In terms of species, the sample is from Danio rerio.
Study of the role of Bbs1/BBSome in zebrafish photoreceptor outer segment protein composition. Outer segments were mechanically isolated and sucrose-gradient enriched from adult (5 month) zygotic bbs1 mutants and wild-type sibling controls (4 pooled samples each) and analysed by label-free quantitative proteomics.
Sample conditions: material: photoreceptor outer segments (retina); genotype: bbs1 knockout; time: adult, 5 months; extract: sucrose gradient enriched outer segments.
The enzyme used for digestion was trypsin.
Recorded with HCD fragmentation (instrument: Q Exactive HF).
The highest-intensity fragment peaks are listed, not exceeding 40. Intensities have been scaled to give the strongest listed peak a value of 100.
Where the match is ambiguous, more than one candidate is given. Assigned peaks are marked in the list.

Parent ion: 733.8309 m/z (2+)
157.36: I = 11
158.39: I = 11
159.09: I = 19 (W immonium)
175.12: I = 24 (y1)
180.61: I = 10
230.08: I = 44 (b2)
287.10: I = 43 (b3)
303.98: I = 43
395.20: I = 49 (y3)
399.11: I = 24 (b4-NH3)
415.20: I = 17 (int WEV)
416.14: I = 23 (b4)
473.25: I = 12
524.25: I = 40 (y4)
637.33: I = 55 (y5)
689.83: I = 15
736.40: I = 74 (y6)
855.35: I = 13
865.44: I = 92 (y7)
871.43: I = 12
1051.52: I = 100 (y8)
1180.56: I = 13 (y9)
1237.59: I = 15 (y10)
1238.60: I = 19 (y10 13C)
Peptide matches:
1. DNGEWEVIEGYR - very high
Formula: C64H91N17O23
Intensity explained: 83%
Cleavages seen: 9 of 11
Organism: Danio rerio
Order not shown by the fragments: D1-N2, G10-Y11